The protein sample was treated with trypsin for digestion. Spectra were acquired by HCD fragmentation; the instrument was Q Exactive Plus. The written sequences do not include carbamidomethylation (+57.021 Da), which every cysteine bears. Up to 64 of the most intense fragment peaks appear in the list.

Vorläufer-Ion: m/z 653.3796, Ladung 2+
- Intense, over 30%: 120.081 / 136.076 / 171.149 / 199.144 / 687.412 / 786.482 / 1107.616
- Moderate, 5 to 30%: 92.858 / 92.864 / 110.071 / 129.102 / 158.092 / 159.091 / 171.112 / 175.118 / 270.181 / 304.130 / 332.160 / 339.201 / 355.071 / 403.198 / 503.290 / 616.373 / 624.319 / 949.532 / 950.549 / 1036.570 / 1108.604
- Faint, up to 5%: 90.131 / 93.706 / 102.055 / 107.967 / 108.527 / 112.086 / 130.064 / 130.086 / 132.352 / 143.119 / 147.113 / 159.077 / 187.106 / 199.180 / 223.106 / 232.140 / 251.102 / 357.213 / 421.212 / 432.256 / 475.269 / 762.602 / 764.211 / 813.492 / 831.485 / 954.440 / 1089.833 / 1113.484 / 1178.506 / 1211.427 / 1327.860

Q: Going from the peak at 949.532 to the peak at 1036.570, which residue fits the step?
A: The gap is 87.038, which matches serine (S), residue mass 87.032.

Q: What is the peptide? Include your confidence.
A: VVASYAVLASLGR - 0.85 / VVASYVALASLGR - 0.10

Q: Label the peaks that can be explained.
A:
175.118: y1 +R
232.140: y2 +G
432.256: y4 +SL
503.290: y5 +A
616.373: y6 +L
786.482: y8 +AV
949.532: y9 +Y
475.269: y9 2+
1036.570: y10 +S
1107.616: y11 +A
199.144: b2 +VV
270.181: b3 +A
357.213: b4 +S
158.092: y1-NH3
339.201: b4-H2O
171.149: a2
143.119: internal VA-CO
159.077: internal AS
171.112: internal VA
223.106: internal SY-CO
251.102: internal SY
112.086: imm. R-NH3
136.076: imm. Y

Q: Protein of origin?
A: Channel protein TolC (EHO51_14790, A0A3G8M804, Methylocystis rosea), residues 422 to 434.

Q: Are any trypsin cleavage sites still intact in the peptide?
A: No, none.

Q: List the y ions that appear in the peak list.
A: y1, y2, y4, y5, y6, y8, y9, y10 and y11.

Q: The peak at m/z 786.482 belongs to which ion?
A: At m/z 786.482: y8, corresponding to the last 8 residues (AVLASLGR), charge 1+.